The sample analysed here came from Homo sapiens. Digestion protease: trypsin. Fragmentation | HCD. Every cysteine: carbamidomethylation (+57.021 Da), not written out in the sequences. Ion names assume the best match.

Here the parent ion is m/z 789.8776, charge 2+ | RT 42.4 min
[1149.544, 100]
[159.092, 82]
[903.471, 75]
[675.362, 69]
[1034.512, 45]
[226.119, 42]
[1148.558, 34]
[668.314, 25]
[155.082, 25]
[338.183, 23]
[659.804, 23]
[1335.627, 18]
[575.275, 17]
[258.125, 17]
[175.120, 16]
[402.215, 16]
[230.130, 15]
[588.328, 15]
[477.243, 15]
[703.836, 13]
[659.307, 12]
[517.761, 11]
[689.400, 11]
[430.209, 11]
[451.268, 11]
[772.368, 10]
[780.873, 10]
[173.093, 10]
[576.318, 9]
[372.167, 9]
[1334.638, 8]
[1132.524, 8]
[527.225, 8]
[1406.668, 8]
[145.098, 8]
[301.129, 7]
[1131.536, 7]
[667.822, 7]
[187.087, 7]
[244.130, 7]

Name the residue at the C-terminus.
Arginine (R).

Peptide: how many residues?
Its length is 13 residues.

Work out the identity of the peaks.
y(1) +R (175.120), y(2) +Y (338.183), y(3) +L (451.268), y(4) +H (588.328), y(5) +S (675.362), y(7) +LD (903.471), y(8) +M (1034.512), y(8) 2+ (517.761), y(9) +N(deam) (1149.544), y(9) 2+ (575.275), y(10) +W (1335.627), y(10) 2+ (668.314), y(11) +A (1406.668), y(11) 2+ (703.836), b(2) +AT (173.093), b(3) +A (244.130), b(4) +W (430.209), y(9)-H2O (1131.536), y(9)-NH3 (1132.524), y(10)-H2O 2+ (659.307), y(10)-NH3 2+ (659.804), b(2)-H2O (155.082), b(3)-H2O (226.119), b(5)-H2O (527.225), a(2) (145.098), a(4) (402.215), parent-H2O 2+ (780.873), int AW-CO (230.130), int AW (258.125), imm(W) (159.092)

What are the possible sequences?
ATAWN(deam)MLDSHLYR
Certainty: firm
Other possibilities: none close

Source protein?
Galactosylceramide sulfotransferase (GAL3ST1, Q99999), residues 297 to 309.

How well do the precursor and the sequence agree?
Taking 789.8721 as the calculated m/z, the error equals +7.0 ppm.